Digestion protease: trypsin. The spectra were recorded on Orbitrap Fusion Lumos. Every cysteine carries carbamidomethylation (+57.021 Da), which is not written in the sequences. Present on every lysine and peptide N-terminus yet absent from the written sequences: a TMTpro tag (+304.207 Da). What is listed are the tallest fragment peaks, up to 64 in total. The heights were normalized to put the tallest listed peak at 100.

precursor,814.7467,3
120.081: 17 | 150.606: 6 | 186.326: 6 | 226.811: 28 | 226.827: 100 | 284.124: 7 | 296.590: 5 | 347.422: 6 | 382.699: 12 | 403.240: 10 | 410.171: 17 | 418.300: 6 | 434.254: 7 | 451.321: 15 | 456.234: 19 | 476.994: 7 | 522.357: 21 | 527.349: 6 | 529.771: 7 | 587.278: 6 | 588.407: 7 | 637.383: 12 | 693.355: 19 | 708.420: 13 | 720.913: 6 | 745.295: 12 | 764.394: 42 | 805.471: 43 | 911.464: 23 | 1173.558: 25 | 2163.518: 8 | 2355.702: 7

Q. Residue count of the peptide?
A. A total of 17 residues.

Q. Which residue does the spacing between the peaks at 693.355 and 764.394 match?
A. Gap: 71.039 | Match: alanine (A) | Residue mass: 71.037

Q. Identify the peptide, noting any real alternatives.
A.
  EGAMAFFDVFAM[+15.9949]PADAK (99%)

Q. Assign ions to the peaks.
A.
120.081	imm F
284.124	int. PAD
403.240	y5++
410.171	int. FFD
434.254	b1
451.321	y1
522.357	y2
637.383	y3
693.355	b4
708.420	y4
764.394	b5
805.471	y5
911.464	b6
1173.558	b8

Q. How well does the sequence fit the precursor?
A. Calculated m/z 814.7492 implies an error of -3.0 ppm.

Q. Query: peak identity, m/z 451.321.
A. Ion: y1. m/z: 451.321. Corresponds to the last residue (K), charge 1+.

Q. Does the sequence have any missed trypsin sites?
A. No, none.